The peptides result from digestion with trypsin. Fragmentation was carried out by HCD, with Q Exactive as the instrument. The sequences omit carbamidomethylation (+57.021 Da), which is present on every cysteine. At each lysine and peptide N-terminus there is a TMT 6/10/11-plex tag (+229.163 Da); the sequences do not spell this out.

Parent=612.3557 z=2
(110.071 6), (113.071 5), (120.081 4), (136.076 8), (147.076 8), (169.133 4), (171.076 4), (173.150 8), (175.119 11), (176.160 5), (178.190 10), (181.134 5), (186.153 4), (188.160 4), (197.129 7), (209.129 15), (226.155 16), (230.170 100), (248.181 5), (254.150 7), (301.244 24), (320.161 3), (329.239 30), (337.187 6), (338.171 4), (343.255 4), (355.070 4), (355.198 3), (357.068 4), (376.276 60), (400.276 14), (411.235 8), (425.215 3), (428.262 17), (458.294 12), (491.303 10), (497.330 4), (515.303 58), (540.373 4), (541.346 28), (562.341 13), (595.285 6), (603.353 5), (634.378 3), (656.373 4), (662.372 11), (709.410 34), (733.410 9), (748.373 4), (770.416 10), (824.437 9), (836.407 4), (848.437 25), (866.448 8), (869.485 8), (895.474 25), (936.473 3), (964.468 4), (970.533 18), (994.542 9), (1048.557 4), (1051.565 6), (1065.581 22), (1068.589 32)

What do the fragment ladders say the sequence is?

From precursor m/z 612.3557 and charge 2+, the neutral mass comes to 1222.697 Da.

With water plus a proton (19.018) as the starting point, the y ladder from the C-terminus reads:
y1 376.276: +357.258 = K(+229.16)
y2 491.303: +115.027 = D
y3 562.341: +71.038 = A
y4 709.410: +147.069 = F
y5 824.437: +115.027 = D
y6 895.474: +71.037 = A
Subtract the last y ion from the whole peptide (MH+): 328.23 = V with the terminal +229.16

b ladder, starting at 1.007 for a proton, read from the N-terminus:
b1 329.239: +328.232 = V with the terminal +229.16
b2 400.276: +71.037 = A
b3 515.303: +115.027 = D
b4 662.372: +147.069 = F
b5 733.410: +71.038 = A
b6 848.437: +115.027 = D
MH+ less water exceeds the last b ion by 357.26, corresponding to K(+229.16)

The match is the peptide VADFADK. Its calculated mass is 1222.696 Da.

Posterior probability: 99%
Peak identities:
cleaved tag: 230.170
y1: 376.276
b3: 515.303
y4: 709.410
b1: 329.239
y6: 895.474
b6: 848.437
a1: 301.244
b2: 400.276
y3: 562.341
b4: 662.372
y2: 491.303
b5: 733.410
y5: 824.437
precursor-H2O++: 603.353
imm. F: 120.081
a4: 634.378